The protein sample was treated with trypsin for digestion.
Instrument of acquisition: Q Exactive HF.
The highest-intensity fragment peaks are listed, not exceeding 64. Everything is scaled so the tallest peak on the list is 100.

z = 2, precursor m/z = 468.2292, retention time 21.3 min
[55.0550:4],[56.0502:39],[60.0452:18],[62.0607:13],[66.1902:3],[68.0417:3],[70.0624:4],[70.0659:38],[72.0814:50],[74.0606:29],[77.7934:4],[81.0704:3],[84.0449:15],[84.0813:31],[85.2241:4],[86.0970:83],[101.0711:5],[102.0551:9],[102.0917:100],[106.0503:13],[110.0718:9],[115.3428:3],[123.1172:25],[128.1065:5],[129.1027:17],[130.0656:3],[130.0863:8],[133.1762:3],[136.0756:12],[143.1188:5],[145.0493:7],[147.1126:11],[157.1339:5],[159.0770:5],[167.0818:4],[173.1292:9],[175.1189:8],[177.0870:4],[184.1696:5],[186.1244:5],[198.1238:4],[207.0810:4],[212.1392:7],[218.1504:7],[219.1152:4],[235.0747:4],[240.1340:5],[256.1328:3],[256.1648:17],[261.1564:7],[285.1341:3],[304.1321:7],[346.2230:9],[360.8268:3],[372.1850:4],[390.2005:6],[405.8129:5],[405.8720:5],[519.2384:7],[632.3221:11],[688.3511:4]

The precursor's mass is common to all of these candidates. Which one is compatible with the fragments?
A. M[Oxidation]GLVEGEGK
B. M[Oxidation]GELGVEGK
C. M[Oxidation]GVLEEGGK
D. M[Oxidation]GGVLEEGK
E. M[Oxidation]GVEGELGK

The answer is C.

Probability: 0.99
Peak labels:
m/z 147.1126: y1
m/z 261.1564: y3
m/z 390.2005: y4
m/z 519.2384: y5
m/z 632.3221: y6
m/z 304.1321: b3
m/z 129.1027: y1-H2O
m/z 130.0863: y1-NH3
m/z 186.1244: y2-H2O
m/z 372.1850: y4-H2O
m/z 240.1340: b3-CH4SO
m/z 72.0814: imm V
m/z 84.0449: imm E-H2O
m/z 84.0813: imm K-NH3
m/z 86.0970: imm L/I
m/z 102.0551: imm E